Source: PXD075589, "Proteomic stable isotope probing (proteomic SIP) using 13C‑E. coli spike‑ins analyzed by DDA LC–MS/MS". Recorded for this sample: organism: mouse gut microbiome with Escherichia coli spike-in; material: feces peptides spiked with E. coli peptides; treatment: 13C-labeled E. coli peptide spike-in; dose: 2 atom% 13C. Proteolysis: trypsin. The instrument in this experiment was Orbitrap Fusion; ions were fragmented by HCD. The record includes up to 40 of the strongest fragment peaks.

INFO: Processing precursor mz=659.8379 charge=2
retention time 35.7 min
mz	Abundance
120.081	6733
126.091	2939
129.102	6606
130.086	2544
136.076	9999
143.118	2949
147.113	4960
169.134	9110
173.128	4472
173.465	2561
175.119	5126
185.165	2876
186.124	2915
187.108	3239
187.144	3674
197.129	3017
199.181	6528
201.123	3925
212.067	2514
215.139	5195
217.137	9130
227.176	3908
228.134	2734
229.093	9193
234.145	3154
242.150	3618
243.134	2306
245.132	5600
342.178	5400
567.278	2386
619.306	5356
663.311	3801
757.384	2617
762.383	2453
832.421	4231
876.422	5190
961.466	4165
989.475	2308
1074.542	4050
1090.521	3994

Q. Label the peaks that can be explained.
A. {"y1": 147.113, "y2": 234.145, "y6": 619.306, "y8": 832.421, "y9": 961.466, "y10": 1074.542, "b2": 245.132, "b7": 757.384, "y1-H2O": 129.102, "y1-NH3": 130.086, "a2": 217.137}

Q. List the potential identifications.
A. LMLQ[+0.9840]NVGNVDSK
Assignment confidence: near certain, 98%

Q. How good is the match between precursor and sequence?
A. m/z calculated: 659.8372. Resulting error: +1.1 ppm.

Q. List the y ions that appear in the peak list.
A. y1, y2, y6, y8, y9 and y10.

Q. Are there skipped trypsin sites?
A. None.